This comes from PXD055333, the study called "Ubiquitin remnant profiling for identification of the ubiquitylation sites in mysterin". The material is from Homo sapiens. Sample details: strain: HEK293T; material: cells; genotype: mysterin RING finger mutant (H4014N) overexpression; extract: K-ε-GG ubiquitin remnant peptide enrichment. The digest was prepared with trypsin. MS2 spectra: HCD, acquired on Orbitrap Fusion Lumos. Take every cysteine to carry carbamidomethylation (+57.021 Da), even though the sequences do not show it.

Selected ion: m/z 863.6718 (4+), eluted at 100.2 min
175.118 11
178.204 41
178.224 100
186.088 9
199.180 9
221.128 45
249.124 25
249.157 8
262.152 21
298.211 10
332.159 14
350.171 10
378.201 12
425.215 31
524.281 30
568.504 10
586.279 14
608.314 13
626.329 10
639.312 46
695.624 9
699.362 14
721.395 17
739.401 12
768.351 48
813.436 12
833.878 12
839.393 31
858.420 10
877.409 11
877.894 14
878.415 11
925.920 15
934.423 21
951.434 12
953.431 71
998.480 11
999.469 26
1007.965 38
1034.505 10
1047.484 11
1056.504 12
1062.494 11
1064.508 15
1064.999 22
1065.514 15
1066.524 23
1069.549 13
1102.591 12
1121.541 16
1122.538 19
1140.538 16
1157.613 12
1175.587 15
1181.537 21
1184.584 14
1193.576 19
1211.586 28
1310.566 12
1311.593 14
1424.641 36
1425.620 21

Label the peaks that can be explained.
175.118 = y1, 186.088 = internal-NA, 221.128 = a2, 249.124 = b2, 262.152 = y2, 298.211 = internal-ALL, 332.159 = b3-H2O, 350.171 = b3, 378.201 = internal-TYL, 425.215 = y3, 524.281 = y4, 608.314 = b5-H2O, 626.329 = b5, 639.312 = y5, 721.395 = b6-H2O, 739.401 = b6, 768.351 = y6, 833.878 = y13(2+), 839.393 = y7, 877.409 = y14(2+), 925.920 = y15-NH3(2+), 934.423 = y15(2+), 953.431 = y8, 998.480 = b9, 1007.965 = y16(2+), 1064.508 = y17(2+), 1066.524 = y9, 1122.538 = b11-H2O, 1140.538 = b11, 1181.537 = y10, 1184.584 = b21-H2O(2+), 1193.576 = b21(2+), 1211.586 = b12, 1310.566 = y11, 1424.641 = y12

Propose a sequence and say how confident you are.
{"TFTYLLGSDAAALLFNSK(gg)NEDLNAEDVYSR": 0.99}

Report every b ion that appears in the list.
b2, b3, b5, b6, b9, b11, b12 and b21.

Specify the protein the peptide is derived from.
Lanosterol 14-alpha demethylase (CYP51A1, Q16850), residues 110 to 139.